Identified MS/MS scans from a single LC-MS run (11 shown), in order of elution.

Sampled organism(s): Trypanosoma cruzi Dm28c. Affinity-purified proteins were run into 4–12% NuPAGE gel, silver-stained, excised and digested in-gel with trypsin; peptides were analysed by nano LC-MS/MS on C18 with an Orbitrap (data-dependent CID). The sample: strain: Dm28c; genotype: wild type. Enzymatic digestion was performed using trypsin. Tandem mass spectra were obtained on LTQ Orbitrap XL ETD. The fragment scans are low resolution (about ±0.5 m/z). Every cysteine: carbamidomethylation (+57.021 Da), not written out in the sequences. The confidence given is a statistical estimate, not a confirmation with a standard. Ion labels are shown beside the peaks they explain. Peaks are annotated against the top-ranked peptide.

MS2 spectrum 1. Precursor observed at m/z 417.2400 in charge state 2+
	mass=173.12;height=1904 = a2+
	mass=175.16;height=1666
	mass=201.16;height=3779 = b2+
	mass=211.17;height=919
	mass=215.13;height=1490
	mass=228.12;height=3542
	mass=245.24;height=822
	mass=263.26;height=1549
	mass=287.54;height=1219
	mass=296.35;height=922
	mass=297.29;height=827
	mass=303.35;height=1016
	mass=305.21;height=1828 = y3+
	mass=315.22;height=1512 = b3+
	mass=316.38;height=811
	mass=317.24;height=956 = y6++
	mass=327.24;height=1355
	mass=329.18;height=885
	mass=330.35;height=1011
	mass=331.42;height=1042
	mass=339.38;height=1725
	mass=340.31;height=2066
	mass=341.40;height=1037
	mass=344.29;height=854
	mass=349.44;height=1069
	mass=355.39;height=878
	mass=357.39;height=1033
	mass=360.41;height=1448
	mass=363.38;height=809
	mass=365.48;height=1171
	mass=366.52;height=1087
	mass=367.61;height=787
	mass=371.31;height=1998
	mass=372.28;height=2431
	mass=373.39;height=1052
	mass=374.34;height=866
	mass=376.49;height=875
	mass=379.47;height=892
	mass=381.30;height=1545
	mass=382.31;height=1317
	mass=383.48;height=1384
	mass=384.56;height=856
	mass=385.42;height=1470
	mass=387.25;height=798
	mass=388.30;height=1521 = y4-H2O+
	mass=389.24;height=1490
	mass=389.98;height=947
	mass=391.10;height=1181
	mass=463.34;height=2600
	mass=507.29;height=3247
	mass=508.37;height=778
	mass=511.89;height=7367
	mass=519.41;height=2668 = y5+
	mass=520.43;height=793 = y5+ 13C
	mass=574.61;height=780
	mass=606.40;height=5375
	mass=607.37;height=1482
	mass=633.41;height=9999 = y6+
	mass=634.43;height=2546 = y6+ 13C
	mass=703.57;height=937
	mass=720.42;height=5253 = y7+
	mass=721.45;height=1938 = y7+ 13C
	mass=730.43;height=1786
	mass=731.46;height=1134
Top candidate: LSNITSAK [highly likely, 90%]
Bond coverage: 4 of 7 | Order not fixed by the main ion series: I4-T5, S6-K8

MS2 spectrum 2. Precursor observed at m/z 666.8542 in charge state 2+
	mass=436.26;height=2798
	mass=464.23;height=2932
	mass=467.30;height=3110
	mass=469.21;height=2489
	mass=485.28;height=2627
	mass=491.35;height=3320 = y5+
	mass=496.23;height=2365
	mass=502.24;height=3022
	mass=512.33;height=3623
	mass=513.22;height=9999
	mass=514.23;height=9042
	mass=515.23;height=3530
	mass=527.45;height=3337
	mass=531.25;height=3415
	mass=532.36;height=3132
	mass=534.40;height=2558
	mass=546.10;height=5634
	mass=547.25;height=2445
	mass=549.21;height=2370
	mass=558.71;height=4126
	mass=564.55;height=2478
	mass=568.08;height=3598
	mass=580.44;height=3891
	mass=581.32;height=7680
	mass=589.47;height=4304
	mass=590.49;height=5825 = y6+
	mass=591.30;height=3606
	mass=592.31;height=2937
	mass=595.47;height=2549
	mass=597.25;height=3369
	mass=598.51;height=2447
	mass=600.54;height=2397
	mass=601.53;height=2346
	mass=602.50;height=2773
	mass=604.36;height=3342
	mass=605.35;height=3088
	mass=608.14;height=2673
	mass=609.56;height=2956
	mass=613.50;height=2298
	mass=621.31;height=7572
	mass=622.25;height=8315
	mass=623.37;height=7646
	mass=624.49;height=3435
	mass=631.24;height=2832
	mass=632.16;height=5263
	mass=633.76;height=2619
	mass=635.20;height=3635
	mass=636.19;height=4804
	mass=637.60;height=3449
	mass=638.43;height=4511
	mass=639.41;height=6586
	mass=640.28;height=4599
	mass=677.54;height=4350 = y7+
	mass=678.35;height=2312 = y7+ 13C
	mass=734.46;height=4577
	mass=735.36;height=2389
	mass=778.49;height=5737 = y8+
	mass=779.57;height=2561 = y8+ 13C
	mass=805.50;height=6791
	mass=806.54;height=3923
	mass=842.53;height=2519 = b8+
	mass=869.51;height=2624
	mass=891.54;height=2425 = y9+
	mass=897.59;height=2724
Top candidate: AQELLTSVEGGTK [almost certain, 99%]
Bond coverage: 5 of 12 | Order not fixed by the main ion series: A1-L4, E9-K13

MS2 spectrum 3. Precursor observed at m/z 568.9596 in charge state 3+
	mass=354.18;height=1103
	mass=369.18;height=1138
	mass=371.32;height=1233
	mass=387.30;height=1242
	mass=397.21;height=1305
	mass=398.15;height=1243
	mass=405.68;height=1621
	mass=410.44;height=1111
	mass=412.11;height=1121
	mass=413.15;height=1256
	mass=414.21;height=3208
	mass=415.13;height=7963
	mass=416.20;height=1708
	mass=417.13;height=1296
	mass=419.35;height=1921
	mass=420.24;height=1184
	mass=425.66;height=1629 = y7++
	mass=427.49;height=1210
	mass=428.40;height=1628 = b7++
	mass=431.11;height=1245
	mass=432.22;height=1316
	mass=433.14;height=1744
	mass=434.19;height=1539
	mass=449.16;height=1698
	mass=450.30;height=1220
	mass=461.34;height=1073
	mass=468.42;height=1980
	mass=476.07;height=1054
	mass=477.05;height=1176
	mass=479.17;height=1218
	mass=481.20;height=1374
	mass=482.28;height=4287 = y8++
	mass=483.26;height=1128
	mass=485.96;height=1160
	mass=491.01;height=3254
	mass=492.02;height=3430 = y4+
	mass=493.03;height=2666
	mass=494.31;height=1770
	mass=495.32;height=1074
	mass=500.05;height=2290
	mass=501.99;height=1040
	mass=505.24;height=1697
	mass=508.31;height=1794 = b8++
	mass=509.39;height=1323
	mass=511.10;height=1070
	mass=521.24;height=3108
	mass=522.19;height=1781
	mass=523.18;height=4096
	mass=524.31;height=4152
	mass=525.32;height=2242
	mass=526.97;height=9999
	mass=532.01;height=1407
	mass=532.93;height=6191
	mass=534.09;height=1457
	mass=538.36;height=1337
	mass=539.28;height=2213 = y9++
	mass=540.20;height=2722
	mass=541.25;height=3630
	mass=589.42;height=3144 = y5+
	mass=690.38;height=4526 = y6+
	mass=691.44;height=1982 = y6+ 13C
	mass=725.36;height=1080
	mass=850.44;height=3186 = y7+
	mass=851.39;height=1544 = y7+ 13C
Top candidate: QKELENLCTPIMTK [highly likely, 90%]
Bond coverage: 6 of 13 | Order not fixed by the main ion series: Q1-E5, I11-K14

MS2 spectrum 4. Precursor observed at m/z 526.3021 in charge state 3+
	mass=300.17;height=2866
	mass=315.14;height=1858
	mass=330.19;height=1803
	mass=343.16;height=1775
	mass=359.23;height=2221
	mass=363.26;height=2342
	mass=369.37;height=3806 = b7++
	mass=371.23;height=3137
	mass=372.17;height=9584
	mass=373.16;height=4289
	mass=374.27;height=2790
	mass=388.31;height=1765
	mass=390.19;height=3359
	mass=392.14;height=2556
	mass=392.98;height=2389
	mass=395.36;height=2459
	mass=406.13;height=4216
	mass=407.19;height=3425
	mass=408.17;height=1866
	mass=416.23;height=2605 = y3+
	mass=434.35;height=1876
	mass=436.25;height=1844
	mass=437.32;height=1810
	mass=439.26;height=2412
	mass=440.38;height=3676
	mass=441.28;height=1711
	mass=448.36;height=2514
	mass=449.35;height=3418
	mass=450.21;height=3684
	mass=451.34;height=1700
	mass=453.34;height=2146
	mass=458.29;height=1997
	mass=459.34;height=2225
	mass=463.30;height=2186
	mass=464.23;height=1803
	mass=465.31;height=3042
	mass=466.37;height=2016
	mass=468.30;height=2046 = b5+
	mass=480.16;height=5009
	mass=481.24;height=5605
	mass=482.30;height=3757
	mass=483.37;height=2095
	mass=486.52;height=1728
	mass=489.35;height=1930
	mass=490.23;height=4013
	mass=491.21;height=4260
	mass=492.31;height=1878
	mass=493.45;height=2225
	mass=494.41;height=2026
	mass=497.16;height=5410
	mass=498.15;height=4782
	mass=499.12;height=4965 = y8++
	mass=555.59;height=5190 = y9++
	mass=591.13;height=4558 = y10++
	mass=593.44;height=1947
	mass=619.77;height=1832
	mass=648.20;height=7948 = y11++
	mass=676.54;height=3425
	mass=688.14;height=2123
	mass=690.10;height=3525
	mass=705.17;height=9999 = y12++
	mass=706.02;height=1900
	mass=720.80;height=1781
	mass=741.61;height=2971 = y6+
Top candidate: APNNALRVPEVLQR [almost certain, 99%]
Bond coverage: 8 of 13 | Order not fixed by the main ion series: A1-P2, P9-V11, L12-R14

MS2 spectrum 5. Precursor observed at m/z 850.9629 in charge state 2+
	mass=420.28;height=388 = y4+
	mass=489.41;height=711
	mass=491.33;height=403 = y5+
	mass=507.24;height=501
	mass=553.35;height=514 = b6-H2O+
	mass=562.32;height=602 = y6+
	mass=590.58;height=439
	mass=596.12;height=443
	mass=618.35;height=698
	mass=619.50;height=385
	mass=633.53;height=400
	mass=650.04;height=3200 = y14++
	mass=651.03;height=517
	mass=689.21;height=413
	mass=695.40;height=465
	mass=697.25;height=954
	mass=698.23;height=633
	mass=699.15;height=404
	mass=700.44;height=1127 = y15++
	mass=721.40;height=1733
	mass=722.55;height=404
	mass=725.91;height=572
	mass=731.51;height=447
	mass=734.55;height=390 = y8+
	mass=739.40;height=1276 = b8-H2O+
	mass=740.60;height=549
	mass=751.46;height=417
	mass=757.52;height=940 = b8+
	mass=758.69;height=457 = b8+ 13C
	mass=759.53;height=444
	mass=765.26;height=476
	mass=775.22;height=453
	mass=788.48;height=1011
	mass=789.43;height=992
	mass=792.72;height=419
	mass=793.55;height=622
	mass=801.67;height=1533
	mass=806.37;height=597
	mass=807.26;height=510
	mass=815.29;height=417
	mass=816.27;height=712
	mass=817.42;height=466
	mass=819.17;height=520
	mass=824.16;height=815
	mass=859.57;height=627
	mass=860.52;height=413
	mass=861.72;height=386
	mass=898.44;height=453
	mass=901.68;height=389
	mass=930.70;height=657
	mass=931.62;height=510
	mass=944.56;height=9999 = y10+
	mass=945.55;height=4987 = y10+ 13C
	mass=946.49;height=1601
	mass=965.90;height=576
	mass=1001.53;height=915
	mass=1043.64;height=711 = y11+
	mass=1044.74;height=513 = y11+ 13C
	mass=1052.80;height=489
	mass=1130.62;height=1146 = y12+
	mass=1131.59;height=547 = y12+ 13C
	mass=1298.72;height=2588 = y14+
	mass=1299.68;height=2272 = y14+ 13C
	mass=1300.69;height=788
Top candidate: LTSTPASVPLTAAASTGR [almost certain, 99%]
Bond coverage: 9 of 17 | Order not fixed by the main ion series: L1-S3, P5-A6, P9-L10, T11-A12, S15-R18

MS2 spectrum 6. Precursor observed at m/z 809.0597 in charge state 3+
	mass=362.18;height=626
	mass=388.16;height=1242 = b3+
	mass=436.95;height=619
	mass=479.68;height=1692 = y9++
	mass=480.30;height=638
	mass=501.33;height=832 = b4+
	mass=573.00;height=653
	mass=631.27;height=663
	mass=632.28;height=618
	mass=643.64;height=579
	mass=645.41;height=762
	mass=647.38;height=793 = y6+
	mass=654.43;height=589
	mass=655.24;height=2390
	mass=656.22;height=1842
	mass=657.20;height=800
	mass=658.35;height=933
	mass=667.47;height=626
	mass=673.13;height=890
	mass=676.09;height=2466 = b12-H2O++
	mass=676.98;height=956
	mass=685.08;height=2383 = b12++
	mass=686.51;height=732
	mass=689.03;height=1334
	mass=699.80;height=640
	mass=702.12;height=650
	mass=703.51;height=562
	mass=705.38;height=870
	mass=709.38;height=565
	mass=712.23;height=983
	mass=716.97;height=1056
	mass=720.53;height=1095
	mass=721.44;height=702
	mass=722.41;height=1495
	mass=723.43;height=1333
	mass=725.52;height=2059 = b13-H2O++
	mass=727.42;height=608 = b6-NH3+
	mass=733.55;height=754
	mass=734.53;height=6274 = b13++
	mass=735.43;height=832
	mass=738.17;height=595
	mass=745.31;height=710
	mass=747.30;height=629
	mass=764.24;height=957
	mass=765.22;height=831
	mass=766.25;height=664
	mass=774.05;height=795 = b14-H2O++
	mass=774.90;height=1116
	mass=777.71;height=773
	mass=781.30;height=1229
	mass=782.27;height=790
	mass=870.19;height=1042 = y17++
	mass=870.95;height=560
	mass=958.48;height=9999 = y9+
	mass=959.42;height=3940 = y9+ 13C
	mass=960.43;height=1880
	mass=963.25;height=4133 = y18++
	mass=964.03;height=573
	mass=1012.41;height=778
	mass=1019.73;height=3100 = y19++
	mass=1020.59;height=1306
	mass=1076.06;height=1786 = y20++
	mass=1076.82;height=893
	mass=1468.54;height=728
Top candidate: NCIIWGNHSGTQVPDVNSATVR [highly likely, 90%]
Bond coverage: 7 of 21 | Order not fixed by the main ion series: N1-C2, G6-Q12, P14-V16, N17-R22

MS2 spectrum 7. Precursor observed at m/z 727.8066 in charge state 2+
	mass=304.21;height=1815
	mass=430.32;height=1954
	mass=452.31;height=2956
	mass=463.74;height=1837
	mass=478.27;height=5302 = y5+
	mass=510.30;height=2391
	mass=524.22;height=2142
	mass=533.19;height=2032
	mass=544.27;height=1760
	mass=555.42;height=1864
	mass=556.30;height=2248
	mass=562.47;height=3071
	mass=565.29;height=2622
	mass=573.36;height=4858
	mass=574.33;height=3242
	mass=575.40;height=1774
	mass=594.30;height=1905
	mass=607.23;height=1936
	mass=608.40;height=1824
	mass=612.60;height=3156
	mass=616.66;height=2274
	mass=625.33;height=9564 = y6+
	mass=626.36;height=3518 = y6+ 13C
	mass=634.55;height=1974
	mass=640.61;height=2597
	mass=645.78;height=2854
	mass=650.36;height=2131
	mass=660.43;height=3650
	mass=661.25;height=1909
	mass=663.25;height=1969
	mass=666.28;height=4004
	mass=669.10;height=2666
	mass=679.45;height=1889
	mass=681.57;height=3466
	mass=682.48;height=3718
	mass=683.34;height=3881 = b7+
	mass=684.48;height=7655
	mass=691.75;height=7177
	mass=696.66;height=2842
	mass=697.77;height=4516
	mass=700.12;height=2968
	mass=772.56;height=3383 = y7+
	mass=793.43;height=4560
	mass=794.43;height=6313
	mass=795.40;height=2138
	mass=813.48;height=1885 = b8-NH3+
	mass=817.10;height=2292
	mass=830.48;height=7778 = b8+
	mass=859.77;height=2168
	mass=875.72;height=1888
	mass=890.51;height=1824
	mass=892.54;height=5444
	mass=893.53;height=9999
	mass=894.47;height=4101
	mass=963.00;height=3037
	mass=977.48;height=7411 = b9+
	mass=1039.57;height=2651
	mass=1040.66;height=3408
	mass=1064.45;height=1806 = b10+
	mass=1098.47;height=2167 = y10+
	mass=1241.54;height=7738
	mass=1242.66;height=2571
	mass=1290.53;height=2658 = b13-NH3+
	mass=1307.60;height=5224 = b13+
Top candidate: IGADPDNFFSGGEE [highly likely, 90%]
Bond coverage: 6 of 13 | Order not fixed by the main ion series: I1-D4, P5-N7, G11-E13

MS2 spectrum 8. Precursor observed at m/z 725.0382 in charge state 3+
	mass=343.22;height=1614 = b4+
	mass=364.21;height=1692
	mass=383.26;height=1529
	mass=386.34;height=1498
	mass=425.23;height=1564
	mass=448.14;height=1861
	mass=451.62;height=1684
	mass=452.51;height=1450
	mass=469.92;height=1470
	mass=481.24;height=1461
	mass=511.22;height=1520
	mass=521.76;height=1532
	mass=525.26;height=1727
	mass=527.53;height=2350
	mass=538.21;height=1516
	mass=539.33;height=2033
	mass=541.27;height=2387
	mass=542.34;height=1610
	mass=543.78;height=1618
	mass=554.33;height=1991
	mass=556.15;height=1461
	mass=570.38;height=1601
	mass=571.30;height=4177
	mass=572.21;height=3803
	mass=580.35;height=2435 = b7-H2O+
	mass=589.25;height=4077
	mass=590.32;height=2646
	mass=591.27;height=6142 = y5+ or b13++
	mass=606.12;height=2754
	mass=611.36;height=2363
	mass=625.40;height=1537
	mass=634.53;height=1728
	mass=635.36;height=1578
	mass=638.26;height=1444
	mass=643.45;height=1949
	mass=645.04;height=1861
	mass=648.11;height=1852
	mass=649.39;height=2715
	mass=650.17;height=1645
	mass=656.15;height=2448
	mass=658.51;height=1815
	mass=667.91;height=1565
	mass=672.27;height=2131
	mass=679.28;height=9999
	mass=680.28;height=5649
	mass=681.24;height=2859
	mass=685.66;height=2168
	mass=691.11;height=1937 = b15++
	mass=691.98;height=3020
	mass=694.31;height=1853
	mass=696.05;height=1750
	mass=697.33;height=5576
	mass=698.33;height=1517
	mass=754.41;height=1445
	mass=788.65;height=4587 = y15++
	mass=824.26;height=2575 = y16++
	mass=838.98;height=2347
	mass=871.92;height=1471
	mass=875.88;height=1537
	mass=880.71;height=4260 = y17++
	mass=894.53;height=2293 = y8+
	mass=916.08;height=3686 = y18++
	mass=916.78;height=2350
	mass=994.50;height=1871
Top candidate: DGGIALAPGDTVLVTSDPAFEK [highly likely, 90%]
Bond coverage: 6 of 21 | Order not fixed by the main ion series: D1-I4, P8-V14, S16-K22

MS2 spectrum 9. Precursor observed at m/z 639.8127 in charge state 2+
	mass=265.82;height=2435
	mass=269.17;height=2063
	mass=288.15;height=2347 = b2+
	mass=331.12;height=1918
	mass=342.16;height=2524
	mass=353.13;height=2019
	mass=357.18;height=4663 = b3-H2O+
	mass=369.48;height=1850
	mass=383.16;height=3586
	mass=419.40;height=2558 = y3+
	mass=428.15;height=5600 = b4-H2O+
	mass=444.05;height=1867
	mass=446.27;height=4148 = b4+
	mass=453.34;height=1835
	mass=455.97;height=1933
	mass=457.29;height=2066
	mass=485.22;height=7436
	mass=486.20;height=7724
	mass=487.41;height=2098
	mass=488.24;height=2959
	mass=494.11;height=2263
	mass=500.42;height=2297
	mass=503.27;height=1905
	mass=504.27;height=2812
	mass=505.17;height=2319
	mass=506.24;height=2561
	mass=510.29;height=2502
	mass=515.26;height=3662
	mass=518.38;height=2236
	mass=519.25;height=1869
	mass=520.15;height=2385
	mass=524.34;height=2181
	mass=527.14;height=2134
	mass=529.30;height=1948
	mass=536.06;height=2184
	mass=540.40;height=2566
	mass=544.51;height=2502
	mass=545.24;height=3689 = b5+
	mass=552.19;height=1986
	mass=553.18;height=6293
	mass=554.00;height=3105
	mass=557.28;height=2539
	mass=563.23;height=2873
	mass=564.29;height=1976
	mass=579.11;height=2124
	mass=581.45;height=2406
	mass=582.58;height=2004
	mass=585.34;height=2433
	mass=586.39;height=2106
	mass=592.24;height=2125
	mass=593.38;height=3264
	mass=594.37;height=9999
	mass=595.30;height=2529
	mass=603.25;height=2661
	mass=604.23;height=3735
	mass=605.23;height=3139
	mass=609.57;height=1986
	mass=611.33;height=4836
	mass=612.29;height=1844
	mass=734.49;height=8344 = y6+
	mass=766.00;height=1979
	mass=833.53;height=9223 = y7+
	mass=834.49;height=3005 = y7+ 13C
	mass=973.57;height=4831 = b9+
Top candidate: (+42.01)-MNSAVDSLLMR [almost certain, 99%]
Bond coverage: 5 of 10 | Order not fixed by the main ion series: M1-N2, S3-A4, D6-L8, M10-R11

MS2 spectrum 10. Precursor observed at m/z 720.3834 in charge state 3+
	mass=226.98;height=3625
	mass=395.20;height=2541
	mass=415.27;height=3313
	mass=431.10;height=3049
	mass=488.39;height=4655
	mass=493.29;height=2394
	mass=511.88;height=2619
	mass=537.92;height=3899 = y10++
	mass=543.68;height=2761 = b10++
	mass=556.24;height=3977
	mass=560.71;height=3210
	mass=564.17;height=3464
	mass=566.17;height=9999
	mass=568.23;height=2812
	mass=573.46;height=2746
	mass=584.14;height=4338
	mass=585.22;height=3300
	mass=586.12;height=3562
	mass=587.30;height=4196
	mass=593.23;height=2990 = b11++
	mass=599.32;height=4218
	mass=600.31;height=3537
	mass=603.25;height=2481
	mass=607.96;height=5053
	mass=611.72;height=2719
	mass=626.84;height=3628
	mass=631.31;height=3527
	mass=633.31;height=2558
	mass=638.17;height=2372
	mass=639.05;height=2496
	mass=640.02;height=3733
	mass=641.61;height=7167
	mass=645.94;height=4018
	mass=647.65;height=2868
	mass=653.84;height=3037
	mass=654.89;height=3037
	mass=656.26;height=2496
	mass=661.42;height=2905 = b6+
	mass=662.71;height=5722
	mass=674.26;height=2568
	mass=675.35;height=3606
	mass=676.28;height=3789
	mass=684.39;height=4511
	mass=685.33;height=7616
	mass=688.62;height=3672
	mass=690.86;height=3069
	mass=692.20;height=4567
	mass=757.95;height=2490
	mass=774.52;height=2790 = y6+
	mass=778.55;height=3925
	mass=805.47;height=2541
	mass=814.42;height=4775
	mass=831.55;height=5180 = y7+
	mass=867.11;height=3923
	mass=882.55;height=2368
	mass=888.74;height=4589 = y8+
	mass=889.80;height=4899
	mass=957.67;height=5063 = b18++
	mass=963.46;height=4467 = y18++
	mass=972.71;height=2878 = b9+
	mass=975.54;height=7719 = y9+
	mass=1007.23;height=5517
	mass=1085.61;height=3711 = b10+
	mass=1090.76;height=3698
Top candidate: FSPSLETPLIVSGGWDNLVK [highly likely, 90%]
Bond coverage: 9 of 19 | Order not fixed by the main ion series: F1-S2, P3-E6, T7-L9, W15-L18, V19-K20

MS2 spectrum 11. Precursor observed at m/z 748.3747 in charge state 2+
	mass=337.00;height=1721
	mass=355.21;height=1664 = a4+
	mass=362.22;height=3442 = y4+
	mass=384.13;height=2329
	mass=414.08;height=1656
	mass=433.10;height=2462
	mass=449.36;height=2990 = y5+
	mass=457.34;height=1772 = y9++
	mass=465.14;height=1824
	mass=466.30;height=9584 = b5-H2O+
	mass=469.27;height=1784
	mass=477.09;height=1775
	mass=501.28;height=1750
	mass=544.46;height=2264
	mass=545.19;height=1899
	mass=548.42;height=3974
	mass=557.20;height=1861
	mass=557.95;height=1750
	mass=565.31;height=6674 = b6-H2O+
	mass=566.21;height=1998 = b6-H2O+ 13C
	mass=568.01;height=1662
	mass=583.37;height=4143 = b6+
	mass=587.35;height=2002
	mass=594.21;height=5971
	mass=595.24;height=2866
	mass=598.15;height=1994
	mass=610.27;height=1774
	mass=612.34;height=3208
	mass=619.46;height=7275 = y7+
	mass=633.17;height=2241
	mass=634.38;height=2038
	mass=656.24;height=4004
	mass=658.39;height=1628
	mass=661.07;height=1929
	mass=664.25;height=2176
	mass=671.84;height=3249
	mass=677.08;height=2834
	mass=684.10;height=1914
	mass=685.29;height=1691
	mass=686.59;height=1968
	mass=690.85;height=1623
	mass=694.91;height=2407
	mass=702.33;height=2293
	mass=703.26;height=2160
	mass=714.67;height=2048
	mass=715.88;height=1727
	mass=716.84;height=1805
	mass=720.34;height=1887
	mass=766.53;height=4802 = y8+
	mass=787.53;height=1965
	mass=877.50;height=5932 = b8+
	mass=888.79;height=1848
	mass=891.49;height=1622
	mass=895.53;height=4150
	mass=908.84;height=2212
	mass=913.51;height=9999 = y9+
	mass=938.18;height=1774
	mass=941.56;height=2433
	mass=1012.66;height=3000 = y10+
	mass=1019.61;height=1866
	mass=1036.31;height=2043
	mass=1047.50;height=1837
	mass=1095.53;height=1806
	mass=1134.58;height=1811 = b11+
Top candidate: (-17.03)-QGDVTVFFGLSGTGK [almost certain, 99%]
Bond coverage: 6 of 14 | Order not fixed by the main ion series: Q1-T5, G9-L10, G12-K15